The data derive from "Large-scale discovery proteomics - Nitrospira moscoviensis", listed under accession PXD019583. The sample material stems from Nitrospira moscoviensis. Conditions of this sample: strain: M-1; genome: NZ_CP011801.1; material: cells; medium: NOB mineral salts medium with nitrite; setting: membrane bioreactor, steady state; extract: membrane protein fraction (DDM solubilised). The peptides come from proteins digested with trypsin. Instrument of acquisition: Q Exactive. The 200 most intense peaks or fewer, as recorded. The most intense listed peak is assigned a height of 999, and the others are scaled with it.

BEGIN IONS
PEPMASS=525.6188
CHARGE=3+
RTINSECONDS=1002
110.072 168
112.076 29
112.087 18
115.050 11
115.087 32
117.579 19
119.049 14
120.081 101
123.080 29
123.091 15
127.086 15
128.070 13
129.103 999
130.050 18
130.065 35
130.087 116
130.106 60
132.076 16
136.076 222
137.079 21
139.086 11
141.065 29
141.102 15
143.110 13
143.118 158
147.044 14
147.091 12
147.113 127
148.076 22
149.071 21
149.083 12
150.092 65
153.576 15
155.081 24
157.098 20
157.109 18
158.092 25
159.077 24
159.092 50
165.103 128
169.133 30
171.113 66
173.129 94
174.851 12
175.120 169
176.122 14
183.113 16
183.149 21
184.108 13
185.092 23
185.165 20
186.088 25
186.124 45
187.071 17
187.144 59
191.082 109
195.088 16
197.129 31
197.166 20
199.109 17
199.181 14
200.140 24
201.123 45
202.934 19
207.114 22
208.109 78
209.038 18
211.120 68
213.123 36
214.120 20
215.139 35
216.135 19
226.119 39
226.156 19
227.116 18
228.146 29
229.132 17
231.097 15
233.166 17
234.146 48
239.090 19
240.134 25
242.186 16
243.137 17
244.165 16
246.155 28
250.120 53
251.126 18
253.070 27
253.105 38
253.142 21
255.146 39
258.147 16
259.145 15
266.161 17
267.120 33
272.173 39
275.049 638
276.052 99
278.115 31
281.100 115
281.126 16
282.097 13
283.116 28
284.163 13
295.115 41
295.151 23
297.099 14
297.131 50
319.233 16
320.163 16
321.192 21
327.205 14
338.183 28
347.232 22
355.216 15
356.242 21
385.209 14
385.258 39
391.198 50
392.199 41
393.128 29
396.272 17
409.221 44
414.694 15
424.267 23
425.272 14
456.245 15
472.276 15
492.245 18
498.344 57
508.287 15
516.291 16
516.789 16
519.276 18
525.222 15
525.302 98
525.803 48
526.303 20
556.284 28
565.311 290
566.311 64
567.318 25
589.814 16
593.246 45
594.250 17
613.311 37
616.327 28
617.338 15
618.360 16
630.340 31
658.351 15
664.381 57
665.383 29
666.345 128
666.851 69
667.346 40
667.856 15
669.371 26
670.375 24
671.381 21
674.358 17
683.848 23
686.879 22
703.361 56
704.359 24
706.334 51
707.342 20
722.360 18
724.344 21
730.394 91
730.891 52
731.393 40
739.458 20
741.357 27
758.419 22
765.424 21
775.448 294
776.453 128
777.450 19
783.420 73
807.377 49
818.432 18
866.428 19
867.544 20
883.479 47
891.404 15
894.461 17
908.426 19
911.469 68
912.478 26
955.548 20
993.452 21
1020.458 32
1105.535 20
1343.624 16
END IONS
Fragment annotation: 175.120 is y1, 246.155 is y2, 409.221 is y3, 508.287 is y4, 565.311 is y5, 664.381 is y6, 171.113 is b2, 556.284 is b5, 669.371 is b6, 783.420 is b7, 911.469 is b8, 456.245 is b8++, 157.109 is y1-H2O, 158.092 is y1-NH3, 228.146 is y2-H2O, 229.132 is y2-NH3, 143.118 is a2, 883.479 is a8, 112.087 is Imm-R-NH3, 136.076 is Imm-Y, 137.079 is Imm-Y isotope, 176.122 is y1 isotope, 566.311 is y5 isotope, 567.318 is y5 2nd isotope, 665.383 is y6 isotope, 912.478 is b8 isotope
Peptide call: AVNRDLNQVGVYAR, firm
Modified residues: none
Elemental formula: C67H111N23O21
Precursor mass error: +1.3 ppm
Backbone bonds with an ion: 10 of 13
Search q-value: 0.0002
From protein: 4-hydroxy-tetrahydrodipicolinate reductase (dapB, A0A0K2G7A9)
Location: 177-190
Observed mass: 1573.835 Da
Residues the ladder does not order: A1-V2, N3-D5